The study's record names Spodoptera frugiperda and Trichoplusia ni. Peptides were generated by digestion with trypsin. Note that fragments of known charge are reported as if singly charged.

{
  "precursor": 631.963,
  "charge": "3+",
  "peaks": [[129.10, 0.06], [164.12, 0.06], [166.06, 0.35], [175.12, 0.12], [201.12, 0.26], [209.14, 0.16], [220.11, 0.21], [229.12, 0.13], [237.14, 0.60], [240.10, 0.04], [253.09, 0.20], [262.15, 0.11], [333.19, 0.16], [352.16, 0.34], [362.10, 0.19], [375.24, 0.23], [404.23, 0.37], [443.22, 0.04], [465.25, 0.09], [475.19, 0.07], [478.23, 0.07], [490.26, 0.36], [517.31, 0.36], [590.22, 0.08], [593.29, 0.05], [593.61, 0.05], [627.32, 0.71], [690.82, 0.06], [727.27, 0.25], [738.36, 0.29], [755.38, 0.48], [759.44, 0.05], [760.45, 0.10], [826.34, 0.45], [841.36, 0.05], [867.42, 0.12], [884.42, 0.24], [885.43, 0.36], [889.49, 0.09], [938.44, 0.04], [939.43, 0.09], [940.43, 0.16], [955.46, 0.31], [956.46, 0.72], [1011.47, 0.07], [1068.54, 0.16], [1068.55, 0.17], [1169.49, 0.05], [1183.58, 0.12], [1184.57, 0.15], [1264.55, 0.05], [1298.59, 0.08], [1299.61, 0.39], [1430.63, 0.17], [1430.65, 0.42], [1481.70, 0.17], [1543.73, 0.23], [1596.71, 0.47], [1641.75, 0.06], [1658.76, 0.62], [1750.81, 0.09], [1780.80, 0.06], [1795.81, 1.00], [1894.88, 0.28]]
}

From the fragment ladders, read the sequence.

A precursor at m/z 631.963 with charge 3+ means a neutral mass of 1892.867 Da.

Reading from the C-terminal end, the y series starts at water plus a proton (19.018):
y1 175.12: +156.10 = R
y2 262.15: +87.03 = S
y3 375.24: +113.09 = L/I
y4 490.26: +115.02 = D
y5 627.32: +137.06 = H
y6 755.38: +128.06 = Q
y7 884.42: +129.04 = E
y8 955.46: +71.04 = A
y9 1068.54: +113.08 = L/I
y10 1183.58: +115.04 = D
y11 1298.59: +115.01 = D
What remains between the final y ion and the whole peptide (MH+)? 595.28 = residues left unassigned

b ladder, read from the N-terminal end, beginning with a proton (1.007):
b2 237.14: +236.13 = a mass that would fit H + V
b3 352.16: +115.02 = D
b4 465.25: +113.09 = L/I
b 826.34: +361.09 = residues left unassigned
b 939.43: +113.09 = L/I

The complement of y 1298.59 lies 131.04 from b 465.25: M

That gives (236.13 Da)DLMDDLAEQHDLSR; these steps do not settle the rest. L is written for L/I.

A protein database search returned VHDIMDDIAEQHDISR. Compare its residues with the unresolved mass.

- VH: calculated 236.127, observed 236.13
Peptide mass: 1892.869 Da (calculated).

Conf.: 99%
Peaks accounted for:
y1 +R 175.12
y2 +S 262.15
y3 +I 375.24
y4 +D 490.26
y5 +H 627.32
y6 +Q 755.38
y7 +E 884.42
y8 +A 955.46
y8^2+ 478.23
y9 +I 1068.54
y10 +D 1183.58
y11 +D 1298.59
b2 +VH 237.14
b3 +D 352.16
b4 +I 465.25
b7 +MDD 826.34
b8 +I 939.43
y6-NH3 738.36
a2 209.14
internal-MDD 362.10
internal-DIMD 475.19